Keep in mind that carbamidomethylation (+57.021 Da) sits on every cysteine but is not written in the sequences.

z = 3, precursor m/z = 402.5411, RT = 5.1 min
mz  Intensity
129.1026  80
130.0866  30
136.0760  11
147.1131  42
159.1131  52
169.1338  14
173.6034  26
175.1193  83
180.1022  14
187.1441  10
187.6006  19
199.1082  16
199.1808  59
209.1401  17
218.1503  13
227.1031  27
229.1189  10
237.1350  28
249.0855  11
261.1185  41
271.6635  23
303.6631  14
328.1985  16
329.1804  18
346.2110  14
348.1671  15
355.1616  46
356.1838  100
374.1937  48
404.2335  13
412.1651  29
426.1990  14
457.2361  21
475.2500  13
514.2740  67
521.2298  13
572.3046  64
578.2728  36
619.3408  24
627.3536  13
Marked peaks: y1 at 147.1131; y2 at 218.1503; y3 at 346.2110; y4 at 475.2500; y5 at 572.3046; b2 at 237.1350; b3 at 374.1937; b3^2+ at 187.6006; b4 at 521.2298; b4^2+ at 261.1185; y1-18 at 129.1026; y1-17 at 130.0866; y3-18 at 328.1985; y3-17 at 329.1804; y4-18 at 457.2361; b3-18 at 356.1838; a2 at 209.1401; int PEQ at 355.1616; int PEQA at 426.1990
Hits: {"HVHM[+15.9949]LPEQAK": 0.99}
Modifications: oxidation on M4; Molecular formula: C52H84N16O15S; Theoretical neutral mass: 1204.6023 Da; Precursor mass error: -0.7 ppm; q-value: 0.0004; Order not fixed by the main ion series: H1-V2

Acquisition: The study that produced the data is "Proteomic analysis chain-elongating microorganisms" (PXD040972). Recorded for this sample: organism: Clostridium kluyveri-dominated enrichment culture; material: cell pellet; medium: mineral medium. Proteolysis: trypsin. Spectra from Q Exactive, fragmentation method HCD.